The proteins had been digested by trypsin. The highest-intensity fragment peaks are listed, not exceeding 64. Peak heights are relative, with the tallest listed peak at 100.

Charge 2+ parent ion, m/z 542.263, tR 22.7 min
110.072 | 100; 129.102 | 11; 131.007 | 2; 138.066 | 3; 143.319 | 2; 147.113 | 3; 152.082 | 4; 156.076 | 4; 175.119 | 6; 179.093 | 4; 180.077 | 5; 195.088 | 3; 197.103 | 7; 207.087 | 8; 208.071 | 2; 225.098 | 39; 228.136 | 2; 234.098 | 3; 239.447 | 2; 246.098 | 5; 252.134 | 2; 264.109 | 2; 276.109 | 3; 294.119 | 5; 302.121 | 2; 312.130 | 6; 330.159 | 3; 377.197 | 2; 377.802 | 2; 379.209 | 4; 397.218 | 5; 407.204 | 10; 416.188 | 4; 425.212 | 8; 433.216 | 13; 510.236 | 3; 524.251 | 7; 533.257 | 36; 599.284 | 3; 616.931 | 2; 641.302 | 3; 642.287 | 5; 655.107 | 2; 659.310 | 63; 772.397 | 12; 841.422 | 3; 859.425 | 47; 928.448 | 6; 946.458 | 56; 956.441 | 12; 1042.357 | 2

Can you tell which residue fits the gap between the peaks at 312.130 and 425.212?
The difference is 113.082, which corresponds to leucine or isoleucine (L/I), residue mass 113.084.

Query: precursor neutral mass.
1082.511 Da, calculated as (m/z − 1.00728) × 2.

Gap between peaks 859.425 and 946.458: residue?
The peaks are 87.033 apart, matching serine (S) with residue mass 87.032.

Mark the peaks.
110.072 immonium H
175.119 y1
197.103 a2
207.087 b2-H2O
225.098 b2
294.119 b3-H2O
312.130 b3
330.159 y7++
397.218 a4
407.204 b4-H2O
416.188 y5-NH3
425.212 b4
433.216 y5
533.257 prec-H2O++
641.302 y7-H2O
642.287 y7-NH3
659.310 y7
772.397 y8
841.422 y9-H2O
859.425 y9
928.448 y10-H2O
946.458 y10

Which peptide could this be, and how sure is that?
  HSSLPEGGGSR: 0.99

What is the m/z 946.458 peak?
For m/z 946.458, the assignment is y10: the last 10 residues (SSLPEGGGSR), charge 1+.

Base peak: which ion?
m/z 110.072 corresponds to immonium H, i.e. the immonium ion of histidine.